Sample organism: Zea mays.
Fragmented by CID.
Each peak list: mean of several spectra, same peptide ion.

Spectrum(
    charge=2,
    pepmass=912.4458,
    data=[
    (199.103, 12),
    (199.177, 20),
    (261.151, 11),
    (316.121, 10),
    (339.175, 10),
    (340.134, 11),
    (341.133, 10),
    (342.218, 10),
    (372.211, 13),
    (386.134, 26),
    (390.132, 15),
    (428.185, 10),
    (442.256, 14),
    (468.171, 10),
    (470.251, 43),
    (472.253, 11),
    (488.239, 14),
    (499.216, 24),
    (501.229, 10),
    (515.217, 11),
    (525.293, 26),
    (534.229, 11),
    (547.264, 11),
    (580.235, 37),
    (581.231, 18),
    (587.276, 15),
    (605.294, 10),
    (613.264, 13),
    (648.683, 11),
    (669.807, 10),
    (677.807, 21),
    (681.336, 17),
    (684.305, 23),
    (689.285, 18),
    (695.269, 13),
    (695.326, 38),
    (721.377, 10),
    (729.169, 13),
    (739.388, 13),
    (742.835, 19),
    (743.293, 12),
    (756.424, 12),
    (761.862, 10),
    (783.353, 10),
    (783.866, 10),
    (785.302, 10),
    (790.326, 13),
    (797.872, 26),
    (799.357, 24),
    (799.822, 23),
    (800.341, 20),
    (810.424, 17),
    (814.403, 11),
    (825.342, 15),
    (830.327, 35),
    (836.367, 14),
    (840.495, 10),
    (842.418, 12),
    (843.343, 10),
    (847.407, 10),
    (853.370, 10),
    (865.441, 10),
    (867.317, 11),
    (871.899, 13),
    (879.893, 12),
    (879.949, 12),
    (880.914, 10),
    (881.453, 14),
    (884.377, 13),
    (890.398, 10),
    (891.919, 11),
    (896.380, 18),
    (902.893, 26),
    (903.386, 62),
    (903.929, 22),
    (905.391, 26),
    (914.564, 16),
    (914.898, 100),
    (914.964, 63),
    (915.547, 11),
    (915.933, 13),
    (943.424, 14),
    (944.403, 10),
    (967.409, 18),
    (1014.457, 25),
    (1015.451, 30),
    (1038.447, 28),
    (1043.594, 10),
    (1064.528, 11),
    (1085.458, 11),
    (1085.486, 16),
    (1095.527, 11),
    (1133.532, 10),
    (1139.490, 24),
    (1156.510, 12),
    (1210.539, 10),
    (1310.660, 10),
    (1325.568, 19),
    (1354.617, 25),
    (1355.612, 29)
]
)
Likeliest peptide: IINEPTAAALSYGM(+15.99)N(+0.98)NK
Match confidence: 0.80
Lower-ranked matches: IINEPTAAALSYGM(+15.99)NN(+0.98)K, probability 0.20
The site of the modification is ambiguous.
Interpreted peaks, assuming the first:
- a2+, 199.177
- y2+, 261.151
- a4+, 442.256
- b4+, 470.251
- y9-NH3++, 499.216
- int(PTAAAL), 525.293
- y10-H2O++, 534.229
- y5+, 580.235
- y5+ M+1, 581.231
- y13++, 677.807
- b7-H2O+, 721.377
- b7+, 739.388
- y6+, 743.293
- y15-H2O++, 790.326
- y15++, 799.357
- b8+, 810.424
- y7+, 830.327
- b9+, 881.453
- precursor-NH3++, 903.929
- y8+, 943.424
- y9+, 1014.457
- y9+ M+1, 1015.451
- b11-NH3+, 1064.528
- y10+, 1085.486
- y11-NH3+, 1139.490
- y11+, 1156.510
- y13+, 1354.617
- y13+ M+1, 1355.612